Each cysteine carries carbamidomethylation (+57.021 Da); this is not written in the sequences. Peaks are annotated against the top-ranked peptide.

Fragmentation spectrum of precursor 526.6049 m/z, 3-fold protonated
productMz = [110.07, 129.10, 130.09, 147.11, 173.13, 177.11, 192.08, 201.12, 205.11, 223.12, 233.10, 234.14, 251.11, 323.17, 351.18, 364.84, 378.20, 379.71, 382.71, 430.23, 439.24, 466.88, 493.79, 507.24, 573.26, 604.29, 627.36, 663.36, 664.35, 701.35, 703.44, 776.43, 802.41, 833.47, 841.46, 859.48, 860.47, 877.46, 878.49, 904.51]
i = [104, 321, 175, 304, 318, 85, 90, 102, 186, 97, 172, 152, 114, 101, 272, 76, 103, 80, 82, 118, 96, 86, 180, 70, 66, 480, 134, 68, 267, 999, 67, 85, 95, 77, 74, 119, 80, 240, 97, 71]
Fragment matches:
147.11 y(1) +K
234.14 y(2) +S
378.20 y(4) +GS
507.24 y(5) +E
604.29 y(6) +P
701.35 y(7) +P
351.18 y(7)++
664.35 y(12)++
251.11 b(2) +[Acetyl]-AH
877.46 b(7)
439.24 b(7)++
129.10 y(1)-H2O
130.09 y(1)-NH3
233.10 b(2)-H2O
323.17 b(5)-H2O++
379.71 b(6)-H2O++
430.23 b(7)-H2O++
223.12 a(2)
110.07 imm H
Proposed peptides:
- [Acetyl]-AHQRQLTPPEGSSK, probability 99%
Modified residues: acetylation on the N-terminus | Neutral mass: 1576.793 Da | Residues the ladder does not order: A1-H2, Q3-T7, G11-S12

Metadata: The biological material was derived from Homo sapiens. Protease used: trypsin. MS2 fragmentation method: HCD.